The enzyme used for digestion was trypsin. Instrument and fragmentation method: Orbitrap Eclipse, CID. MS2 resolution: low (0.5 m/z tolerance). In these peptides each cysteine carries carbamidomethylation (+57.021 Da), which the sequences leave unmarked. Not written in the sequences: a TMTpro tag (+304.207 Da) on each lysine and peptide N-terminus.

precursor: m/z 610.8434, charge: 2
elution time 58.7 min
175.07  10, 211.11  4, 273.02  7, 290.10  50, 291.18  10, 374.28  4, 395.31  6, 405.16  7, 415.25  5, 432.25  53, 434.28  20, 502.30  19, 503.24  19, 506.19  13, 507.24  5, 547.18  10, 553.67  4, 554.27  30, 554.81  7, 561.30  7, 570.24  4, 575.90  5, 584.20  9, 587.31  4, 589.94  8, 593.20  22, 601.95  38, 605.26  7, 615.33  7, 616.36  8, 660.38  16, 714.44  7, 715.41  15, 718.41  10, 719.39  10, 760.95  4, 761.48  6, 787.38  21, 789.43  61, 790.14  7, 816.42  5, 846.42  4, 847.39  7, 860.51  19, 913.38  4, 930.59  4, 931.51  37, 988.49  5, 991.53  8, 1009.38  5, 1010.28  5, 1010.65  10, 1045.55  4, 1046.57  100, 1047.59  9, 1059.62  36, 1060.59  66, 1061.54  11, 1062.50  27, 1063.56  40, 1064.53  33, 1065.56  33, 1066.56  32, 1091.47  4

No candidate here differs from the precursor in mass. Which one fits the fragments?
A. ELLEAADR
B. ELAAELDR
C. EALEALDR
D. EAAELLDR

Candidate A.

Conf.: 99%
Peaks accounted for: [(1046.57, "b7"), (789.43, "b4"), (432.25, "y4"), (290.10, "y2"), (601.95, "precursor-H2O++"), (931.51, "b6"), (787.38, "y7"), (434.28, "b1"), (860.51, "b5"), (660.38, "b3"), (547.18, "b2"), (175.07, "y1"), (1047.59, "b7 13C"), (561.30, "y5"), (273.02, "y2-NH3"), (761.48, "a4"), (415.25, "y4-NH3")]